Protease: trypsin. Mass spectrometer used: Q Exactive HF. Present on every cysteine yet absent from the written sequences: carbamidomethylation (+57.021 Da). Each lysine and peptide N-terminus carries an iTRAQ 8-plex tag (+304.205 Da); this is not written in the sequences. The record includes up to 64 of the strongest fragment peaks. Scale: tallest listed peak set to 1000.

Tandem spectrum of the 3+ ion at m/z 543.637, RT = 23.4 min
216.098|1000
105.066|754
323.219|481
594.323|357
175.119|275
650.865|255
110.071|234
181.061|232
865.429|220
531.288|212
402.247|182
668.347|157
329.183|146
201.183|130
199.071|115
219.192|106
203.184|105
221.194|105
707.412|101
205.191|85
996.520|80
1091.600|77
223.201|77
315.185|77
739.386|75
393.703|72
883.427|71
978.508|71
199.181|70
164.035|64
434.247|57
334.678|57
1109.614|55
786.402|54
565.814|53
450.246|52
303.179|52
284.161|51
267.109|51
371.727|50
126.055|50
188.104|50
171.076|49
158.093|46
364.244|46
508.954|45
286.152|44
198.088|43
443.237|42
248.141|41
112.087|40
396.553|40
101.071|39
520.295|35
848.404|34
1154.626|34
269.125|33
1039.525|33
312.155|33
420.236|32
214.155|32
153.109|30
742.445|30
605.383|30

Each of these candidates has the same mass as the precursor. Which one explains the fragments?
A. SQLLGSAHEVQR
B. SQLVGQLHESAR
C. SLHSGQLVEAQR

Pick A, SQLLGSAHEVQR.

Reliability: 0.99
Ions assigned: 175.119 y1 | 303.179 y2 | 402.247 y3 | 531.288 y4 | 668.347 y5 | 334.678 y5(2+) | 739.386 y6 | 883.427 y8 | 996.520 y9 | 1109.614 y10 | 158.093 y1-NH3 | 286.152 y2-NH3 | 865.429 y8-H2O | 978.508 y9-H2O | 1091.600 y10-H2O | 364.244 a1 | 198.088 int(GSA-H2O) | 216.098 int(GSA) | 329.183 int(LGSA) | 101.071 immonium Q | 110.071 immonium H | 112.087 immonium R-NH3